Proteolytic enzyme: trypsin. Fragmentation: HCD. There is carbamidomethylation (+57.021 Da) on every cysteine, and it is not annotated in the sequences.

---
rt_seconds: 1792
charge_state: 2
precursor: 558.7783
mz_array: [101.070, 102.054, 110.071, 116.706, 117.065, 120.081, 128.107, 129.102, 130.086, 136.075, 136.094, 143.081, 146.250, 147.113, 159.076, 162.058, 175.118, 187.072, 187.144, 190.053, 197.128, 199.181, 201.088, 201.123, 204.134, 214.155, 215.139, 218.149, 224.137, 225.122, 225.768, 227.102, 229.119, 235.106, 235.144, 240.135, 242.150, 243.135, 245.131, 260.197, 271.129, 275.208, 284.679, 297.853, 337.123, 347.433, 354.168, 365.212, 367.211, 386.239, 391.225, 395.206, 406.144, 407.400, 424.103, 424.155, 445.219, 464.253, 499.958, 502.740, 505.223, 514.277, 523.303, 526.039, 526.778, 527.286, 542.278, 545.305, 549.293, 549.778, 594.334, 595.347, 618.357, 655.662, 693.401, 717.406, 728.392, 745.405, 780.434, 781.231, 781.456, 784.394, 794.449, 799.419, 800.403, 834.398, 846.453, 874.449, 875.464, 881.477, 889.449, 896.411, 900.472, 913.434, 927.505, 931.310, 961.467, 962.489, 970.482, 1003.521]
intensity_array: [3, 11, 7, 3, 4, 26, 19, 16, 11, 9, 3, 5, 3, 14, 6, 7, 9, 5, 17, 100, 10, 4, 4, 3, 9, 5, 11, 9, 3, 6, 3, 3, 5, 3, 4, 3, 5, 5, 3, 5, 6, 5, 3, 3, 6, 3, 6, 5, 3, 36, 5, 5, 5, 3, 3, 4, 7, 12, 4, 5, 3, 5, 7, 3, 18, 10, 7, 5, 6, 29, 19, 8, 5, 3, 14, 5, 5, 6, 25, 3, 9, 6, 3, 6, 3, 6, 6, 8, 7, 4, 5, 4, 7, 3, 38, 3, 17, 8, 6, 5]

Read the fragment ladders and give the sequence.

The precursor is at m/z 558.7783, its charge is 2+, and its neutral mass is 1115.542 Da.

y ladder, read from the C-terminal end, beginning with water plus a proton (19.018):
y1 147.113: +128.095 = K
y2 218.149: +71.036 = A
y4 386.239: +168.090 = a gap that could be A + P
y5 523.303: +137.064 = H
y6 594.334: +71.031 = A
y7 693.401: +99.067 = V
y8 780.434: +87.033 = S
y9 927.505: +147.071 = F
Last y ion to whole peptide (MH+): 189.04 = M(+15.99) with the terminal +42.01

In the b series, reading runs from the N-terminus and begins at a proton (1.007):
b1 190.053: +189.046 = M(+15.99) with the terminal +42.01
b2 337.123: +147.070 = F
b3 424.155: +87.032 = S

These singly charged ions give only part of the sequence: (ac)-M(ox)FSVAH[168.090 Da]AK.

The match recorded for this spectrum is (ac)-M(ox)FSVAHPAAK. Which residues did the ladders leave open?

- PA: calculated 168.090, observed 168.090
The peptide's calculated mass is 1115.543 Da.

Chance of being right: 0.99
Labelled peaks: b(1) = 190.053 | y(9) = 927.505 | y(4) = 386.239 | precursor-H2O++ = 549.778 | immonium F = 120.081 | y(8) = 780.434 | y(6) = 594.334 | precursor-CH4SO++ = 526.778 | y(1)-H2O = 129.102 | y(1) = 147.113 | y(7) = 693.401 | y(9)++ = 464.253 | y(1)-NH3 = 130.086 | y(2) = 218.149 | y(5) = 523.303 | a(1) = 162.058 | immonium H = 110.071 | b(2) = 337.123 | internal SVAH = 395.206 | internal AA = 143.081 | b(3)-H2O = 406.144 | b(3) = 424.155 | y(2)-NH3 = 201.123 | internal PAA = 240.135 | internal FS = 235.106